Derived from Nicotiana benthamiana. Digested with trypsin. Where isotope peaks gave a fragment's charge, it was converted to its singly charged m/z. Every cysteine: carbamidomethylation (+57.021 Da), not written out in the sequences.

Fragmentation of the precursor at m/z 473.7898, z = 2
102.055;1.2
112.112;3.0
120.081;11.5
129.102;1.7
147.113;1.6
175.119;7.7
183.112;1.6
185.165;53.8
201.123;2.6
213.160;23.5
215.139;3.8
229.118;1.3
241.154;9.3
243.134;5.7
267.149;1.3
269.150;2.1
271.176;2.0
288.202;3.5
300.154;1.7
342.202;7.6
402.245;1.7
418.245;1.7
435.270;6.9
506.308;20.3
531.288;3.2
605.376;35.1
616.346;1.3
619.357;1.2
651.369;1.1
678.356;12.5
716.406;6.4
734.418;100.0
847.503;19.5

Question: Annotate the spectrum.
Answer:
* 102.06 = immonium E
* 120.08 = immonium F
* 175.12 = y1
* 185.17 = a2
* 201.12 = internal EV-CO
* 213.16 = b2
* 215.14 = internal LE-CO
* 229.12 = internal EV
* 243.13 = internal LE
* 271.18 = y2-NH3
* 288.20 = y2
* 300.15 = internal EVA
* 342.20 = b3
* 418.25 = y3-NH3
* 435.27 = y3
* 506.31 = y4
* 605.38 = y5
* 716.41 = y6-H2O
* 734.42 = y6
* 847.50 = y7

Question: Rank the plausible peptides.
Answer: VLEVAFIR
How sure: 0.99

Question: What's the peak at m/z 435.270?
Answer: m/z 435.270 is labelled y3, which refers to the last 3 residues (FIR), charge 1+.

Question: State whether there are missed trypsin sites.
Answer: No site was missed.

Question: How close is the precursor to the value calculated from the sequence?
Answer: Compared with the calculated m/z (473.7897), the error amounts to +0.3 ppm.